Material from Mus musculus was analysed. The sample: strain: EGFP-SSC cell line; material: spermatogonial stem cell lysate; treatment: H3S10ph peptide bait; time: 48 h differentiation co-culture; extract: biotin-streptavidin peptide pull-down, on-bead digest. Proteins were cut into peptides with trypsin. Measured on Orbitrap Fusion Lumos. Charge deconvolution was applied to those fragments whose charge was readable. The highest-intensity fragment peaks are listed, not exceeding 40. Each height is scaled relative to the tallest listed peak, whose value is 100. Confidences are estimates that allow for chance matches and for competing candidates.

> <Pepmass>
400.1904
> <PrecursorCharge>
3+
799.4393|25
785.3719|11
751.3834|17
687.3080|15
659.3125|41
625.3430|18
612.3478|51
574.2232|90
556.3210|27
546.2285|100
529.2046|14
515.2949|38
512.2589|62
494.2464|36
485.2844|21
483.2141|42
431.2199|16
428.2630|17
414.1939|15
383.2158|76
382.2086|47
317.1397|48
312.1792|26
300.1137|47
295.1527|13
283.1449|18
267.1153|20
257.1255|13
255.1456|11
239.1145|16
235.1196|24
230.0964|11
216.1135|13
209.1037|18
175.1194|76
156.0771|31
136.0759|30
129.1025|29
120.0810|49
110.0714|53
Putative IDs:
1) C[Carbamidomethyl]RPC[Carbamidomethyl]LEAHR [99%]
Precursor error: -0.1 ppm | Matched intensity: 56% | Protein match: E3 ubiquitin-protein ligase TRIM71 (Trim71, Q1PSW8) | Taxon: Mus musculus | Termini: one end was not made by the enzyme
Assignments: 175.12 is y1, 312.18 is y2, 383.22 is y3, 512.26 is y4, 625.34 is y5, 785.37 is y6, 317.14 is b2, 414.19 is b3, 574.22 is b4, 687.31 is b5, 295.15 is y2-17, 494.25 is y4-18, 300.11 is b2-17, 546.23 is a4, 659.31 is a5, 209.10 is internal AH, 110.07 is Imm-H